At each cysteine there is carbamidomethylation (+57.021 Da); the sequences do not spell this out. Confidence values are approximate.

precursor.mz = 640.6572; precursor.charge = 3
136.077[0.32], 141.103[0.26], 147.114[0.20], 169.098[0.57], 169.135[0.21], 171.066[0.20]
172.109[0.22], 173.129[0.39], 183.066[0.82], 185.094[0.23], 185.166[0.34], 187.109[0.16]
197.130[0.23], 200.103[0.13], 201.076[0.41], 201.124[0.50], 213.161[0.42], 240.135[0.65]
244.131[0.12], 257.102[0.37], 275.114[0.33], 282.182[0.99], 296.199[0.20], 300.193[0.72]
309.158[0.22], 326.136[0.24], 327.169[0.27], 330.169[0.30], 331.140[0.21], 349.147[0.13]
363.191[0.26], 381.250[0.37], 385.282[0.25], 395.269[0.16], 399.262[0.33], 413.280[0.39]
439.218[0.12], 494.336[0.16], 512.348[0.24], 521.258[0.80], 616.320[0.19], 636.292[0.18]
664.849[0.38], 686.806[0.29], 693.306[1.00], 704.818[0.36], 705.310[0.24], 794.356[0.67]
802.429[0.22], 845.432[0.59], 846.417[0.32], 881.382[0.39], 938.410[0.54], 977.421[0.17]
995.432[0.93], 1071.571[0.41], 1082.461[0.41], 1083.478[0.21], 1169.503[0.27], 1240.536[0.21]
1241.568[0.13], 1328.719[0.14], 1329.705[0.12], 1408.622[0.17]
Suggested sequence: LSVIVPAASSGGSTGDGTTDK
Assignment confidence: firm
Theoretical neutral mass: 1918.9484 Da | Source protein: (thale cress) hypothetical protein (At1g72230, A0A178W4J6) | Stretches of unproven order: L1-S2, P6-A7, G17-T18, T19-D20
Fragment assignments: 141.10 (int. PA-CO) | 147.11 (y1) | 169.10 (int. PA) | 169.14 (int. VP-CO) | 173.13 (a2) | 185.17 (int. VI-CO) | 187.11 (int. SV) | 197.13 (int. VP) | 201.12 (b2) | 213.16 (int. VI) | 240.14 (int. PAA) | 244.13 (y2-H2O) | 282.18 (b3-H2O) | 300.19 (b3) | 327.17 (int. PAAS) | 363.19 (y3) | 381.25 (int. IVPA) | 385.28 (a4) | 395.27 (b4-H2O) | 399.26 (int. SVIV) | 413.28 (b4) | 494.34 (b5-H2O) | 512.35 (b5) | 521.26 (y5) | 636.29 (y6) | 693.31 (y7) | 704.82 (y16^2+) | 794.36 (y8) | 881.38 (y9) | 938.41 (y10) | 977.42 (y11-H2O) | 995.43 (y11) | 1082.46 (y12) | 1169.50 (y13) | 1240.54 (y14) | 1408.62 (y16)

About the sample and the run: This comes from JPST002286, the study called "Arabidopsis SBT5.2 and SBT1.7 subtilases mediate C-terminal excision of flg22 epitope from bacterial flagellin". Apoplastic fluid or o-chlorophenol-extracted culture medium proteins (or gel pieces) reduced with TCEP, alkylated, Lys-C/trypsin digested, C18 desalted; flagellin digests extracted without trypsin. Nano-LC C18, Q Exactive DDA, HCD top10. The sample: organism: Arabidopsis thaliana; strain: Columbia; material: submerged culture medium; genotype: wild type; medium: B5 liquid medium with 1% sucrose; extract: Lys-C/trypsin digest. Protease used: trypsin. Fragmentation was carried out by HCD, with Q Exactive as the instrument.